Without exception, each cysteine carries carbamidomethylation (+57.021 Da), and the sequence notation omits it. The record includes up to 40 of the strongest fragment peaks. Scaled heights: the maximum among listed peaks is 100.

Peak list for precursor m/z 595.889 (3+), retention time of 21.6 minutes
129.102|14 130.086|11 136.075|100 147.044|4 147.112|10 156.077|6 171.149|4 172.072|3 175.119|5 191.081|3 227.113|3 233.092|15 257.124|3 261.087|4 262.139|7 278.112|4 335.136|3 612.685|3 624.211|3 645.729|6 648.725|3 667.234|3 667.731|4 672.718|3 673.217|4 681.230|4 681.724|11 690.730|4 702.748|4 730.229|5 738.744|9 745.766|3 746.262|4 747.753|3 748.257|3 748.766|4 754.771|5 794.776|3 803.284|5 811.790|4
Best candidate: YNGVFQECCQAEDK with a calcium ion in place of two protons (+37.947 Da); the site is not settled
Probability correct: 40%
Precursor neutral mass: 1784.645 Da
Labelled peaks: y1-H2O 129.102; y1-NH3 130.086; Y immonium 136.075; y1 147.112; int. NG 172.072; b2-NH3 261.087; y2 262.139; b2 278.112; b3 335.136; y10-H2O++ 667.731; y12-H2O++ 745.766; y12-NH3++ 746.262; y12++ 754.771; y13-NH3++ 803.284; y13++ 811.790

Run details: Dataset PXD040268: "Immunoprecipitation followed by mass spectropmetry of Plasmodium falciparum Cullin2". Sampled organism(s): Plasmodium falciparum 3D7. Sample conditions: material: asexual blood-stage parasites (saponin-isolated); genotype: PfCullin-2-cDDHA knock-in (HA-tagged); treatment: bait PfCullin-2-HA; extract: anti-HA immunoprecipitate. Enzyme: trypsin. These are HCD spectra acquired on Q Exactive HF.